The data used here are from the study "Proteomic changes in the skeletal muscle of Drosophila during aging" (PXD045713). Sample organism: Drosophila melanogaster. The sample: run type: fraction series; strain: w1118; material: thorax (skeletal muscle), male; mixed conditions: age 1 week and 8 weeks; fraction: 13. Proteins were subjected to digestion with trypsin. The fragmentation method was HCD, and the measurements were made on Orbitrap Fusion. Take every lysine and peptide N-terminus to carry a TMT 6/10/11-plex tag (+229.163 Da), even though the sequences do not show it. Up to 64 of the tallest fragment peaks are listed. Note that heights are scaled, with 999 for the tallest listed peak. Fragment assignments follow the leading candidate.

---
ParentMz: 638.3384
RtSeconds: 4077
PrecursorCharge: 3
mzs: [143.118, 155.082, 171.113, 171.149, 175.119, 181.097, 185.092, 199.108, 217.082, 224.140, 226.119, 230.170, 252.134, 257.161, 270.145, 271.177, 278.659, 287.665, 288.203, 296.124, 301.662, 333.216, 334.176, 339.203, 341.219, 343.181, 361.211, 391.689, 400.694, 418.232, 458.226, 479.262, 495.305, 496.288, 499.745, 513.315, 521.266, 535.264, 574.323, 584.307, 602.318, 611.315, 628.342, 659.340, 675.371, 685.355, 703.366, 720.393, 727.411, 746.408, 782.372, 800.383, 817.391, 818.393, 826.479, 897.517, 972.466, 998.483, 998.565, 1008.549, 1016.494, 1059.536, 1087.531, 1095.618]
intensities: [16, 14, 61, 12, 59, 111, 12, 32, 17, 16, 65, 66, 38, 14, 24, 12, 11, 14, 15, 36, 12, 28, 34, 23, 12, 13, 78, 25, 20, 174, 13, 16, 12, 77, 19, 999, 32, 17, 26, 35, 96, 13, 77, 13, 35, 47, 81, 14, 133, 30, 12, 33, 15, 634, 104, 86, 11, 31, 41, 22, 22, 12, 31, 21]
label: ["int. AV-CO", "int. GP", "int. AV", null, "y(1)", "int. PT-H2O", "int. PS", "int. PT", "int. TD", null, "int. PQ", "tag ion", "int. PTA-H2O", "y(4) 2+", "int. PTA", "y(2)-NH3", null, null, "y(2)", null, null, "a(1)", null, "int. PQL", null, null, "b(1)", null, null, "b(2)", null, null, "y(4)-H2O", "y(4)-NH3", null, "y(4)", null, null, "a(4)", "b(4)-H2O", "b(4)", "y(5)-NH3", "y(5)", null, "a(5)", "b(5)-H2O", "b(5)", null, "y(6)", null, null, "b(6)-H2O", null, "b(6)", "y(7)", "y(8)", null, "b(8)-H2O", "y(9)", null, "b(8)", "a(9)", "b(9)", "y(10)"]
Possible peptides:
- MGPSTDPTAVVDPQLR (prob. 99%)
Mods: only the fixed ones
Elemental formula: C79[13C]4H138N21[15N]O27S
Theoretical neutral mass: 1911.9927 Da
Bonds covered: 13 of 15
Protein match: GH11762p (Dmel\CG9512, Q9VY05)
Location: 558-573
Organism: Drosophila melanogaster
Precursor neutral mass: 1911.993 Da
Order taken from the database: P3-S4, P13-Q14